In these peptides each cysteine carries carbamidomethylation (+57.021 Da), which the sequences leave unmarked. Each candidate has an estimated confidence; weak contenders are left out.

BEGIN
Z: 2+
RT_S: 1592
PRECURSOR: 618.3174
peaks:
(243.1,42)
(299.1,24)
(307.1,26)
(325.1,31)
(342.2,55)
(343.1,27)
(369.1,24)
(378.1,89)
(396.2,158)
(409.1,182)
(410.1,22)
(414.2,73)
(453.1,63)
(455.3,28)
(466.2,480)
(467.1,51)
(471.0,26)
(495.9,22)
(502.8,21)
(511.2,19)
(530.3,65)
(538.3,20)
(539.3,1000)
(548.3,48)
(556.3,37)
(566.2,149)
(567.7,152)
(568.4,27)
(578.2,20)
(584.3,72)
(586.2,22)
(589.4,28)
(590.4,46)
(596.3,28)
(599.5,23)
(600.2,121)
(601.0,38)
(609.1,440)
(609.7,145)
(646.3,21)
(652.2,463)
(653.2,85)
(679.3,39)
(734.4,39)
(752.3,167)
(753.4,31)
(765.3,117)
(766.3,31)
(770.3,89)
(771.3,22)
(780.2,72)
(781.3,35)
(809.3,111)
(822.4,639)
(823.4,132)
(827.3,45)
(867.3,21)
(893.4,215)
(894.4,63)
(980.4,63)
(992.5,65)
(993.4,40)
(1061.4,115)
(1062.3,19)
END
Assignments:
409.1 y3 +PHR
466.2 y4 +G
652.2 y5 +W
765.3 y6 +L
822.4 y7 +G
893.4 y8 +A
980.4 y9 +S
539.3 y10^2 +P
567.7 y11^2 +G
343.1 b4
414.2 b5 +A
584.3 b7 +GL
770.3 b8 +W
827.3 b9 +G
1061.4 b11 +PH
325.1 b4-H2O
396.2 b5-H2O
453.1 b6-H2O
566.2 b7-H2O
752.3 b8-H2O
809.3 b9-H2O
556.3 a7
609.1 precursor-H2O^2
410.1 y3+i
467.1 y4+i
653.2 y5+i
753.4 b8-H2O+i
766.3 y6+i
771.3 b8+i
823.4 y7+i
894.4 y8+i
1062.3 b11+i
Top hit: TGPSAGLWGPHR
Conf.: 0.99
Explained intensity: 80%
Backbone bonds with an ion: 10 of 11
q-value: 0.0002
Precursor neutral mass: 1234.620 Da

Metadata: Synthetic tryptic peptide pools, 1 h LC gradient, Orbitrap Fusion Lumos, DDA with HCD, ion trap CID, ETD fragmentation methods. Experimental condition: run type: standard; material: synthetic tryptic peptide pool. For these spectra the fragmentation method was CID. Fragment masses are of low resolution, good to about 0.5 m/z. Material: synthetic peptides.